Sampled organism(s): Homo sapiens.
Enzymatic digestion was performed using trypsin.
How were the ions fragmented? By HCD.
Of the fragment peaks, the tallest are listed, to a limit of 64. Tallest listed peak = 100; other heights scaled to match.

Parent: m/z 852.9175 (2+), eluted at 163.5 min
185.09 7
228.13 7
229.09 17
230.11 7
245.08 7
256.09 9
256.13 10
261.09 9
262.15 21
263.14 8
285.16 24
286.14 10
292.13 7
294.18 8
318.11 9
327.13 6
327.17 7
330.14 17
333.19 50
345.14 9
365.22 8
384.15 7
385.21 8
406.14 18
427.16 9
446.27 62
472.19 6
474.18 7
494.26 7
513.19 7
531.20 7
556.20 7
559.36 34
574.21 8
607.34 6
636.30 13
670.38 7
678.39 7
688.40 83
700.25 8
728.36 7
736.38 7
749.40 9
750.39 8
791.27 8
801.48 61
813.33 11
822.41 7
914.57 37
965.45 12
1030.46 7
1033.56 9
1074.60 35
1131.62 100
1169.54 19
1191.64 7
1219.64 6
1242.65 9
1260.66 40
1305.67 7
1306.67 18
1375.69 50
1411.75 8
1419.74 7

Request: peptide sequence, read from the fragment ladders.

The precursor at m/z 852.9175 with charge 2+ has a neutral mass of 1703.820 Da.

y-ion ladder, read starting at the C-terminus, from H2O plus a proton (19.018):
y2 262.15: +243.13 = a gap that may be D + K, or R + S (this step gives no order)
y3 333.19: +71.04 = A
y4 446.27: +113.08 = L/I
y5 559.36: +113.09 = L/I
y6 688.40: +129.04 = E
y7 801.48: +113.08 = L/I
y8 914.57: +113.09 = L/I
y9 1074.60: +160.03 = C(+57.02)
y10 1131.62: +57.02 = G
y11 1260.66: +129.04 = E
y12 1375.69: +115.03 = D
From the last y ion to the whole peptide (MH+): 329.14 = an open gap

b ladder (N-terminus first), start = proton (1.007):
b? 229.09: +228.08 = a gap that may be M + P, or N + N (this step gives no order)
b? 330.14: +101.05 = T
b? 574.21: +244.07 = a gap that may be D + E, or M(+15.99) + P (this step gives no order)
b? 791.27: +217.06 = a gap that may be C(+57.02) + G (this step gives no order)

From these steps alone: <228.08>TDEGC[Carbamidomethyl]LLELLA<243.13>. I and L are not distinguished.

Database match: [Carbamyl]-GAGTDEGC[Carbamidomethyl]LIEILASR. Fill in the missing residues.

- [Carbamyl]-GAG: calculated 228.086, observed 228.08
- SR: calculated 243.133, observed 243.13
The whole peptide comes to 1703.815 Da, against 1703.820 measured.

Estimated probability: 99%
Labelled peaks: 229.09 b3, 230.11 internal AGT, 245.08 internal DE, 262.15 y2, 330.14 b4, 333.19 y3, 345.14 internal AGTD, 427.16 b5-H2O, 446.27 y4, 556.20 b6-H2O, 559.36 y5, 574.21 b6, 688.40 y6, 791.27 b8, 801.48 y7, 914.57 y8, 1074.60 y9, 1131.62 y10, 1242.65 y11-H2O, 1260.66 y11, 1375.69 y12